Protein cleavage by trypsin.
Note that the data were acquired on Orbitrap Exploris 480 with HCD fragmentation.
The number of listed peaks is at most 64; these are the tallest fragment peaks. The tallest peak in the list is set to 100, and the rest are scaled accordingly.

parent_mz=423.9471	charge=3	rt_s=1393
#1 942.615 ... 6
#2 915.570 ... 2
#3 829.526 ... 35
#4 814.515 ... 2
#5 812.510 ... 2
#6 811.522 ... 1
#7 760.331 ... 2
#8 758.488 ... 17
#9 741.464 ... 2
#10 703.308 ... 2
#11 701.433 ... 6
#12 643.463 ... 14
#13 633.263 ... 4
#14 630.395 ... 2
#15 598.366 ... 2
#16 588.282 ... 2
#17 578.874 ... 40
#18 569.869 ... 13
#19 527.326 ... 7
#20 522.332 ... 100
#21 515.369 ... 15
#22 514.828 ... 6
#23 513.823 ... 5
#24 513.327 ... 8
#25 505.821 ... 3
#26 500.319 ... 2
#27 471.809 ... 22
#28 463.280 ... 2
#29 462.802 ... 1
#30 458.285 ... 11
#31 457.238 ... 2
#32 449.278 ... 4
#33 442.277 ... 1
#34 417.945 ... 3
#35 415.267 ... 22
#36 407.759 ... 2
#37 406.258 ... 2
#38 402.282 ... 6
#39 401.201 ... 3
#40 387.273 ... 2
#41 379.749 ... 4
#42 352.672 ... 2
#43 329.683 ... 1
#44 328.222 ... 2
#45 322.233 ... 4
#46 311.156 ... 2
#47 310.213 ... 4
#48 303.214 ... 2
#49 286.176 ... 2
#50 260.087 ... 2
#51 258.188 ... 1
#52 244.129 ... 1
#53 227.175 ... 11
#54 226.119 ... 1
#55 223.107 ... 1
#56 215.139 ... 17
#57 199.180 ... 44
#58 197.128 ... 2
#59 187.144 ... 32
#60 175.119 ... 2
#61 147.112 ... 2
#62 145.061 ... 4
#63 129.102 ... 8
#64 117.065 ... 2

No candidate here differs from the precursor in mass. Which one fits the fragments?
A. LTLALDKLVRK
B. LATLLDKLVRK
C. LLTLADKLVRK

Best fit: C
Matched b and y ions stand at 14 for A, 11 for B and 17 for C.

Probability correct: 0.99
Fragment assignments: {"y1-H2O": 129.102, "y1": 147.112, "internal LT-CO": 187.144, "internal LT-H2O": 197.128, "a2": 199.180, "internal LT": 215.139, "b2": 227.175, "internal DK": 244.129, "y4²⁺": 258.188, "internal TLA": 286.176, "y2": 303.214, "b3-H2O": 310.213, "y5²⁺": 322.233, "b3": 328.222, "y6²⁺": 379.749, "internal TLAD": 401.201, "y3": 402.282, "y7-H2O²⁺": 406.258, "y7²⁺": 415.267, "prec-H2O³⁺": 417.945, "y8-H2O²⁺": 462.802, "y8²⁺": 471.809, "y9-H2O²⁺": 513.327, "y9-NH3²⁺": 513.823, "y4": 515.369, "y9²⁺": 522.332, "y10-H2O²⁺": 569.869, "y10²⁺": 578.874, "y5": 643.463, "y6-NH3": 741.464, "y6": 758.488, "y7-H2O": 811.522, "y7": 829.526, "y8": 942.615}